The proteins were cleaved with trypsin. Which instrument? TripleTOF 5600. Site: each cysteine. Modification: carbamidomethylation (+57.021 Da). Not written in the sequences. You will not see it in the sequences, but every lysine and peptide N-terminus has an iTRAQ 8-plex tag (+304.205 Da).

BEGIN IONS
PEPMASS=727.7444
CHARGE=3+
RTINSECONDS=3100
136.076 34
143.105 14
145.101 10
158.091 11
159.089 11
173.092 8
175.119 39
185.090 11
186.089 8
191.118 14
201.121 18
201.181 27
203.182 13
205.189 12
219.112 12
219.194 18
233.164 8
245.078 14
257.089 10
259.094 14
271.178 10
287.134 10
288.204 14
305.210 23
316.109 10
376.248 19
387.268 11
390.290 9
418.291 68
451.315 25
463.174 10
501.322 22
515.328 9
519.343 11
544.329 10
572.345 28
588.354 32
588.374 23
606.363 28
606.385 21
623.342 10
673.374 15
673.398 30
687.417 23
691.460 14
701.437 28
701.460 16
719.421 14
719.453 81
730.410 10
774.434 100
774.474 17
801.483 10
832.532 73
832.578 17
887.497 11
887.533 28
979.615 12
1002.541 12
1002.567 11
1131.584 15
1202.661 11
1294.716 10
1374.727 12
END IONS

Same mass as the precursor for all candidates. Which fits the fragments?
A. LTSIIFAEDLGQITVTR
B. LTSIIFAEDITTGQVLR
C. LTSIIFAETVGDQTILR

B; LTSIIFAEDITTGQVLR. Count the b and y ions that match: 13 for A, 18 for B and 11 for C.

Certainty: confident, 99%
Peak assignments: 158.09 [y1-NH3], 175.12 [y1], 186.09 [internal-GQ], 191.12 [internal-FA-CO], 201.12 [internal-SI], 219.11 [internal-FA], 245.08 [internal-ED], 271.18 [y2-NH3], 287.13 [internal-TGQ], 288.20 [y2], 305.21 [intact tag], 387.27 [y3], 418.29 [b1], 515.33 [y4], 519.34 [b2], 572.35 [y5], 588.37 [b3-H2O], 606.39 [b3], 673.40 [y6], 691.46 [a4], 701.46 [b4-H2O], 719.45 [b4], 774.43 [y7], 832.53 [b5], 887.53 [y8], 979.62 [b6], 1002.57 [y9], 1131.58 [y10], 1202.66 [y11], 1294.72 [b9]